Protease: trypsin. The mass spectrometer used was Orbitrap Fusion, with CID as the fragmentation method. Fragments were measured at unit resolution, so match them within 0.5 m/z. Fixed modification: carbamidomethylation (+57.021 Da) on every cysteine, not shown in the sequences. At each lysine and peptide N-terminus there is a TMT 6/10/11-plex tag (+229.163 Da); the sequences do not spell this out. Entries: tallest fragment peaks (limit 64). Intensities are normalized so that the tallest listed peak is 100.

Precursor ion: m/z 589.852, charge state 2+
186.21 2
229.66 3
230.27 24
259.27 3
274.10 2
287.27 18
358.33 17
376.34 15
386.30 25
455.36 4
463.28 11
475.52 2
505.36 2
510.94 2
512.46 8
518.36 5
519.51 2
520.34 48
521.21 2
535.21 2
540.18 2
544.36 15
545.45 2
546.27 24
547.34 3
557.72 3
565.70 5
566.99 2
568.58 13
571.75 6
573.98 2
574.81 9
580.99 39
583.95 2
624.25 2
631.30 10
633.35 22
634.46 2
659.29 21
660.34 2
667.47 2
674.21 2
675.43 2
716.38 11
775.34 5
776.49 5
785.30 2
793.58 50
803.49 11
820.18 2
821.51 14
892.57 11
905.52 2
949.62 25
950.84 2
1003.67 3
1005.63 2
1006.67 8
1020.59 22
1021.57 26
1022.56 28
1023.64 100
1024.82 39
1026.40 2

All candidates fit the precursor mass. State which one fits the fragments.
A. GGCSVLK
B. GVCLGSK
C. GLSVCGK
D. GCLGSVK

(B)

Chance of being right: 0.99
Ions assigned: 793.58: y5, 520.34: y3, 580.99: precursor-H2O^2, 386.30: b2, 546.27: b3, 633.35: y4, 659.29: b4, 287.27: b1, 358.33: a2 or y1-H2O, 376.34: y1, 892.57: y6, 463.28: y2, 716.38: b5, 803.49: b6, 518.36: a3, 547.34: b3 M+1, 259.27: a1, 521.21: y3 M+1, 660.34: b4 M+1, 634.46: y4 M+1